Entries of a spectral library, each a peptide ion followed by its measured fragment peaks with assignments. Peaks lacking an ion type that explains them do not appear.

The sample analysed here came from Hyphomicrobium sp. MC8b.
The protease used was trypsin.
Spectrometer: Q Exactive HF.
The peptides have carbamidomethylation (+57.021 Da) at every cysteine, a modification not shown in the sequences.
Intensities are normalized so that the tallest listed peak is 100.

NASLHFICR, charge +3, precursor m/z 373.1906
> [86.097, 68] [immonium L/I]
> [87.056, 18] [a1]
> [110.072, 100] [immonium H]
> [112.087, 5] [immonium R-NH3]
> [120.081, 53] [immonium F]
> [133.043, 5] [immonium C(cam)]
> [158.092, 21] [a2]
> [169.061, 2] [b2-NH3]
> [175.119, 37] [y1]
> [223.155, 6] [internal-LH-CO]
> [251.150, 7] [internal-LH]
> [257.140, 9] [internal-HF-CO]
> [285.135, 10] [internal-HF]
> [318.123, 19] [y2-NH3]
> [320.171, 6] [internal-SLH-H2O]
> [335.149, 39] [y2]
> [338.181, 6] [internal-SLH]
> [366.684, 25] [y5++]
> [448.234, 28] [y3]
> [578.273, 2] [y4-NH3]
> [595.301, 52] [y4]
> [732.364, 9] [y5]
Estimated probability: 99%

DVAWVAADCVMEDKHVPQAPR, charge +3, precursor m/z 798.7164
> [175.118, 4] [y1]
> [187.107, 43] [a2]
> [215.102, 37] [b2]
> [230.129, 10] [internal-AW-CO]
> [255.145, 4] [y2-NH3]
> [258.123, 22] [internal-AW]
> [260.105, 2] [internal-CV]
> [272.172, 7] [y2]
> [276.065, 2] [internal-DC]
> [286.139, 21] [b3]
> [297.155, 4] [internal-PQA]
> [343.208, 4] [y3]
> [347.101, 4] [internal-ADC]
> [375.131, 2] [internal-DCV]
> [444.223, 4] [a4]
> [446.169, 2] [internal-ADCV]
> [472.220, 13] [b4]
> [551.293, 4] [y5-NH3]
> [568.320, 100] [y5]
> [654.330, 2] [y11++]
> [667.392, 16] [y6]
> [783.880, 2] [y13++]
> [804.447, 25] [y7]
> [841.396, 2] [y14++]
> [876.911, 5] [y15++]
> [912.428, 12] [y16++]
> [932.542, 21] [y8]
> [961.965, 11] [y17++]
> [1047.570, 11] [y9]
> [1176.603, 15] [y10]
> [1307.651, 19] [y11]
> [1681.789, 2] [y14]
Estimated probability: 99%

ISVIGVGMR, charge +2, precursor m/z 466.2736
> [72.081, 52] [immonium V]
> [86.097, 100] [immonium L/I]
> [104.053, 7] [immonium M]
> [112.087, 3] [immonium R-NH3]
> [143.117, 1] [internal-IG-CO]
> [158.092, 7] [y1-NH3]
> [159.113, 5] [internal-SV-CO]
> [171.113, 1] [internal-IG]
> [173.128, 12] [a2]
> [175.119, 19] [y1]
> [183.113, 8] [b2-H2O]
> [185.165, 9] [internal-VI-CO]
> [187.108, 4] [internal-SV]
> [189.069, 3] [internal-GM]
> [201.123, 16] [b2]
> [213.160, 2] [internal-VI]
> [214.118, 3] [internal-GVG]
> [270.181, 3] [internal-VIG]
> [282.181, 13] [b3-H2O]
> [289.133, 4] [y2-NH3]
> [300.192, 2] [b3]
> [306.160, 1] [y2]
> [346.154, 8] [y3-NH3]
> [357.213, 1] [internal-SVIG]
> [363.179, 4] [y3]
> [445.221, 3] [y4-NH3]
> [462.249, 3] [y4]
> [502.247, 5] [y5-NH3]
> [519.270, 40] [y5]
> [615.329, 1] [y6-NH3]
> [632.353, 28] [y6]
> [731.421, 12] [y7]
> [818.456, 15] [y8]
Estimated probability: 99%

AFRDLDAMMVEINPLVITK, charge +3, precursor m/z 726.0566
> [183.149, 11] [internal-PL-CO]
> [197.129, 7] [internal-IT-H2O]
> [201.124, 7] [internal-DL-CO]
> [203.122, 12] [internal-MV-CO]
> [211.144, 24] [internal-PL]
> [212.104, 8] [internal-NP]
> [215.139, 8] [internal-IT]
> [228.135, 9] [internal-IN]
> [229.117, 10] [internal-DL]
> [231.117, 6] [internal-MV]
> [248.161, 20] [y2]
> [310.213, 32] [internal-PLV]
> [325.187, 21] [internal-INP]
> [335.731, 3] [y6++]
> [339.167, 7] [internal-EIN-H2O]
> [357.176, 3] [internal-EIN]
> [361.244, 18] [y3]
> [395.201, 2] [b7++]
> [423.297, 9] [internal-PLVI]
> [424.254, 16] [internal-NPLV]
> [438.272, 6] [internal-INPL]
> [460.312, 15] [y4]
> [490.241, 3] [b4]
> [603.325, 3] [b5]
> [620.349, 3] [y11-NH3++]
> [670.451, 37] [y6]
> [718.352, 58] [b6]
> [761.393, 3] [a7]
> [772.363, 2] [b7-NH3]
> [784.495, 24] [y7]
> [789.390, 57] [b7]
> [892.438, 30] [a8]
> [897.583, 14] [y8]
> [920.429, 100] [b8]
> [1008.619, 2] [y9-H2O]
> [1023.478, 36] [a9]
> [1026.626, 18] [y9]
> [1051.470, 64] [b9]
> [1122.544, 8] [a10]
> [1125.698, 7] [y10]
> [1150.537, 9] [b10]
> [1251.583, 9] [a11]
> [1279.586, 22] [b11]
> [1506.695, 3] [b13]
Estimated probability: 99%

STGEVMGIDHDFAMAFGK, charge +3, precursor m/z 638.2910
> [147.113, 34] [y1]
> [161.092, 67] [a2]
> [171.076, 36] [b2-H2O]
> [186.124, 28] [y2-H2O]
> [189.088, 47] [b2]
> [204.134, 100] [y2]
> [228.098, 39] [b3-H2O]
> [286.139, 29] [internal-GEV]
> [351.202, 49] [y3]
> [368.121, 9] [internal-DHD]
> [375.146, 7] [b4]
> [422.239, 28] [y4]
> [553.278, 26] [y5]
> [771.384, 20] [y7]
> [1023.467, 21] [y9]
> [1138.503, 21] [y10]
> [1308.604, 7] [y12]
Estimated probability: 99%

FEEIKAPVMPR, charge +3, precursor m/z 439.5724
> [102.055, 11] [immonium E]
> [104.053, 2] [immonium M]
> [112.087, 2] [immonium R-NH3]
> [120.081, 100] [immonium F]
> [158.092, 6] [y1-NH3]
> [169.133, 13] [internal-PV-CO]
> [175.119, 21] [y1]
> [197.128, 12] [internal-PV]
> [200.139, 2] [internal-KA]
> [231.097, 2] [internal-EE-CO]
> [243.133, 5] [y4-NH3++]
> [249.123, 15] [a2]
> [255.144, 10] [y2-NH3]
> [259.094, 3] [internal-EE]
> [272.171, 11] [y2]
> [277.119, 8] [b2]
> [300.169, 3] [y5++]
> [403.212, 10] [y3]
> [406.158, 2] [b3]
> [502.280, 8] [y4]
> [599.333, 34] [y5]
> [670.370, 18] [y6]
> [798.459, 6] [y7]
Estimated probability: 99%